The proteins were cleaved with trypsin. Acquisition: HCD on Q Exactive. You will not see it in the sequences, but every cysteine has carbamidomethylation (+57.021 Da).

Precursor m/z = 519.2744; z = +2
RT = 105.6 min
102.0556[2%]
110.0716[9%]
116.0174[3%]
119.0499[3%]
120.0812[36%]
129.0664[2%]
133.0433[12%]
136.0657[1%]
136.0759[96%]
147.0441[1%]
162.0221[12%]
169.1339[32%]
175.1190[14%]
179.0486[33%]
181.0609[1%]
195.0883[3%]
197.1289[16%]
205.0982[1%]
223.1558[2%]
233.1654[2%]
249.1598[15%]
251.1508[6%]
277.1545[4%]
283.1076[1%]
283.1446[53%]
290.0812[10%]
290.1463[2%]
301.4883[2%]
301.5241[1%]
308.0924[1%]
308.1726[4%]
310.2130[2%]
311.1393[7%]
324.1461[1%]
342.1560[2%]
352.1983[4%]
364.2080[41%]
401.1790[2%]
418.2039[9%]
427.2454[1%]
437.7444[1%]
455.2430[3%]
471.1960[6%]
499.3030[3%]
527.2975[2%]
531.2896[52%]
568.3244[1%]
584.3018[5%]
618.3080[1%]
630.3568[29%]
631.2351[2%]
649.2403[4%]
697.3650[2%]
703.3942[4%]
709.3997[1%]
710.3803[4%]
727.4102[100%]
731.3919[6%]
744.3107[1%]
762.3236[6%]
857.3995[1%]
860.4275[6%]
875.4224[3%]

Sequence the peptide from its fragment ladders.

The neutral mass calculated from the precursor m/z 519.2744 and charge 2+ is 1036.534 Da.

y-ion series, C-terminus onward, starting at 19.018 (water plus a proton):
y1 175.1190: +156.1012 = R
y2 290.1463: +115.0273 = D
y3 418.2039: +128.0576 = Q
y4 531.2896: +113.0857 = L/I
y5 630.3568: +99.0672 = V
y6 727.4102: +97.0534 = P
Last y ion to whole peptide (MH+): 310.13 = maybe F + Y; order not shown

So far the sequence reads (310.13 Da)PVLQDR, with masses in place of the unread parts. Leu and Ile weigh the same, so both are written L.

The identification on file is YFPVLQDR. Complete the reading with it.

Gap 310.13 -> YF (310.132)
The peptide's calculated mass is 1036.534 Da.

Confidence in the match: very strong, 99%
Annotated peaks: 727.4102 [y(6)], 136.0759 [Y immonium], 283.1446 [a(2)], 531.2896 [y(4)], 364.2080 [y(6)^2], 120.0812 [F immonium], 169.1339 [int. PV-CO], 630.3568 [y(5)], 197.1289 [int. PV], 175.1190 [y(1)], 418.2039 [y(3)], 311.1393 [b(2)], 710.3803 [y(6)-NH3], 310.2130 [int. PVL], 290.1463 [y(2)], 401.1790 [y(3)-NH3], 437.7444 [y(7)^2], 709.3997 [y(6)-H2O]